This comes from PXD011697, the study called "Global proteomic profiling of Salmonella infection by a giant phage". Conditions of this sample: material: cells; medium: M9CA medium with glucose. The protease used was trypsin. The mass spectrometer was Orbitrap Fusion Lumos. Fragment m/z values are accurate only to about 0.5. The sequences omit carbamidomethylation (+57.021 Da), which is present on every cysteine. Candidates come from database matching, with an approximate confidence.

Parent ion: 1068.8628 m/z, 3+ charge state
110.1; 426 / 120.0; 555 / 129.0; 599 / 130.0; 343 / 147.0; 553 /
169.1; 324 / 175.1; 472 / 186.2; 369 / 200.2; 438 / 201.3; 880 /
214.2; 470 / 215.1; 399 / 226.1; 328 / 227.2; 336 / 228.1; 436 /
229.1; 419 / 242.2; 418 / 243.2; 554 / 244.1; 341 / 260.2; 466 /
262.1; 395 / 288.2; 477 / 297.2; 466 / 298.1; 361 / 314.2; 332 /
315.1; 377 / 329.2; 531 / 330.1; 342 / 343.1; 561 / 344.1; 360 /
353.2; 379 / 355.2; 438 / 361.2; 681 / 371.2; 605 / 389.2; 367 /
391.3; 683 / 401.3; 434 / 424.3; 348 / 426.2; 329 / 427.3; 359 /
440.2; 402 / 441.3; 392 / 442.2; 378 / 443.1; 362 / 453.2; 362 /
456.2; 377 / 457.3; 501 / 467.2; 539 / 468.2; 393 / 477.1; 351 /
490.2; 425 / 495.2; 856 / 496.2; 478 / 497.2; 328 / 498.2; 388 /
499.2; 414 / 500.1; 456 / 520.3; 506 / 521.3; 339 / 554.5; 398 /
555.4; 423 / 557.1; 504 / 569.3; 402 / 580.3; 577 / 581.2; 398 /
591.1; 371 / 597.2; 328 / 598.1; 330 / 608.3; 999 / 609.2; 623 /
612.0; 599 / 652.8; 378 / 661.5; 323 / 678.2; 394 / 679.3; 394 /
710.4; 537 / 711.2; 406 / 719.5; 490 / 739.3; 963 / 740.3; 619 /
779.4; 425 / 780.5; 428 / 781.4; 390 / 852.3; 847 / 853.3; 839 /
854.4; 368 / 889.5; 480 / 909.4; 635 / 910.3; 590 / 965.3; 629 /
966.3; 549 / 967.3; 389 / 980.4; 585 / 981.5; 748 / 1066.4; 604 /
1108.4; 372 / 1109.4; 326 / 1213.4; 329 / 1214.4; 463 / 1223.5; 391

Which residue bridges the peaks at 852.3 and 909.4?
A residue mass of 57.0, that of glycine (G), matches the observed gap of 57.1.

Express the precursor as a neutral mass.
M = (m/z − 1.00728) × 3 = 3203.567 Da.

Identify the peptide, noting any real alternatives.
  AAAGSHIMLGAQNVDLNLSGAFTGETSAEMLK [99%]

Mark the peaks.
147.0 y1
260.2 y2
391.3 y3
520.3 y4
591.1 y5
678.2 y6
779.4 y7
965.3 y9
1066.4 y10
495.2 b6
608.3 b7
739.3 b8
852.3 b9
909.4 b10
980.4 b11
129.0 y1-H2O
1213.4 y11 or b25++
110.1 H immonium
120.0 F immonium

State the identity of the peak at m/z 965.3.
Ion y9 is the peak at m/z 965.3: the last 9 residues (GETSAEMLK), charge 1+.

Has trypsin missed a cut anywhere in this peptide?
It has none.